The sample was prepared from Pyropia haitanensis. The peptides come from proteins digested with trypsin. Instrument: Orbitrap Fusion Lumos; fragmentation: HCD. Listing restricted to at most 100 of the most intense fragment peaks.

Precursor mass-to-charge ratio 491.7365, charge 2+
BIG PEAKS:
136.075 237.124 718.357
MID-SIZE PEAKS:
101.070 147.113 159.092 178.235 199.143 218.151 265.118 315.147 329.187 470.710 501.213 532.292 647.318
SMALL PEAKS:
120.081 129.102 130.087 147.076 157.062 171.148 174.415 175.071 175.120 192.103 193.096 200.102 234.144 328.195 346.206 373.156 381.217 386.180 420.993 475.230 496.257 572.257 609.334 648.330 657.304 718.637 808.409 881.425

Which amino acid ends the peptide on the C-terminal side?
K, that is, lysine.

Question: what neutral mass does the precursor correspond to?
Evaluating 2 × (m/z − 1.00728) gives 981.458 Da.

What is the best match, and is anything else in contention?
TYADWQAK 0.99

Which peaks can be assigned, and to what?
101.070 -> immonium Q, 129.102 -> y1-H2O+, 130.087 -> y1-NH3+, 136.075 -> immonium Y, 147.113 -> y1+, 159.092 -> immonium W, 200.102 -> QA internal, 218.151 -> y2+, 237.124 -> a2+, 265.118 -> b2+, 315.147 -> WQ internal, 329.187 -> y3-NH3+, 346.206 -> y3+, 501.213 -> ADWQ internal, 532.292 -> y4+, 647.318 -> y5+, 718.357 -> y6+, 881.425 -> y7+